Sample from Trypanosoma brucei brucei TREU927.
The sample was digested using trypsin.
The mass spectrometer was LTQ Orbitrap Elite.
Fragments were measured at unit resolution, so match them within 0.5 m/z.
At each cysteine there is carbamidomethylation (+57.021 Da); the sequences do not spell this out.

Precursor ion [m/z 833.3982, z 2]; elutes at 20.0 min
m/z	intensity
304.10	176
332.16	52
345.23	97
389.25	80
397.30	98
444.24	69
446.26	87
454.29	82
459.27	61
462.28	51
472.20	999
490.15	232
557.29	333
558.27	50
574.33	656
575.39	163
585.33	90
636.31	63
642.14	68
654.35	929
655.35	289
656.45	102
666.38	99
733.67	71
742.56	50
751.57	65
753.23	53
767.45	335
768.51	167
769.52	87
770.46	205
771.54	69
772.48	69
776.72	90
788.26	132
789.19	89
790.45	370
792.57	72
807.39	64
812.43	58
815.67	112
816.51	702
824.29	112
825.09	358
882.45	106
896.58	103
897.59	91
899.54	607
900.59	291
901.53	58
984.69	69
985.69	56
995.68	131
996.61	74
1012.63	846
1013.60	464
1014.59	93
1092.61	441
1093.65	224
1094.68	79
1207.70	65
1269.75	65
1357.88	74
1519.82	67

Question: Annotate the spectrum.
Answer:
397.30: y3
557.29: y4
654.35: y5
767.45: y6
896.58: y7
995.68: y8
1092.61: y9
1207.70: y10
776.72: y13++
459.27: b4
574.33: b5
770.46: b7
899.54: b8
1012.63: b9
1269.75: b11
1519.82: b13
636.31: y5-H2O
882.45: b8-NH3
824.29: prec-H2O++
558.27: y4 isotope
575.39: b5 isotope
655.35: y5 isotope
768.51: y6 isotope
771.54: b7 isotope
900.59: b8 isotope
996.61: y8 isotope
1013.60: b9 isotope
1093.65: y9 isotope

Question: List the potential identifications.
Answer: NSTRDPVELPCSYK [near certain, 99%]

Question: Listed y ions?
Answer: y3, y4, y5, y6, y7, y8, y9, y10 and y13.

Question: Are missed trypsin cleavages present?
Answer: It contains 1, located after R4.

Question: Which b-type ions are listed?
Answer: b4, b5, b7, b8, b9, b11 and b13.

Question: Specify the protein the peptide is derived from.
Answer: GTP-binding protein, putative (Tb07.29D18.100, Q57TZ4), residues 340 to 353.